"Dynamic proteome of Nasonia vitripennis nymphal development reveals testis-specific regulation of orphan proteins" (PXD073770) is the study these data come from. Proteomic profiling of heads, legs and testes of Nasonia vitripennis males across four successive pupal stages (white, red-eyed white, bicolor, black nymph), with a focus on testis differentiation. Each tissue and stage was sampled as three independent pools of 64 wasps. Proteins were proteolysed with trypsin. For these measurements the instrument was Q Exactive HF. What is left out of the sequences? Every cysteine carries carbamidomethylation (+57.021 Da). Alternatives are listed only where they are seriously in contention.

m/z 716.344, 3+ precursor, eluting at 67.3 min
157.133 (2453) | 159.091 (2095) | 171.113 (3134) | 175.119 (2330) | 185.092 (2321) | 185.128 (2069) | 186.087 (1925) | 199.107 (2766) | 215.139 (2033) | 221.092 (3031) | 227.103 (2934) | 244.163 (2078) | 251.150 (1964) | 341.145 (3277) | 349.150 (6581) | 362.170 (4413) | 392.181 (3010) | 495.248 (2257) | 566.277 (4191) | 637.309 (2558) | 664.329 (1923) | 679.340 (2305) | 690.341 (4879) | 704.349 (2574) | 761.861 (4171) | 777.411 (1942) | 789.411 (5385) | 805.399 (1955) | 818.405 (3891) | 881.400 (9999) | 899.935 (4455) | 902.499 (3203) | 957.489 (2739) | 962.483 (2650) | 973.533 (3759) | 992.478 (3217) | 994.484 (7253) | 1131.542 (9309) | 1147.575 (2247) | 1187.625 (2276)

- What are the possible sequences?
  YGQYIDYIHISDQYSGPK
Estimated confidence: 99%

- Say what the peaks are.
  244.163 (y2), 679.340 (y6), 881.400 (y8), 994.484 (y9), 1131.542 (y10), 566.277 (y10 2+), 704.349 (y12 2+), 761.861 (y13 2+), 818.405 (y14 2+), 899.935 (y15 2+), 992.478 (y17 2+), 221.092 (b2), 349.150 (b3), 186.087 (GQ internal), 251.150 (IH internal), 392.181 (YID internal)

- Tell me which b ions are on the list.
  b2 and b3.

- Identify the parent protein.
  PAT complex subunit CCDC47 (100120546, A0A7M7HIU4), residues 314 to 331.

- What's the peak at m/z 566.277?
  At m/z 566.277 the ion is y10 2+, which denotes the last 10 residues (HISDQYSGPK), charge 2+.

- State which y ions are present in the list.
  y2, y6, y8, y9, y10, y12, y13, y14, y15 and y17.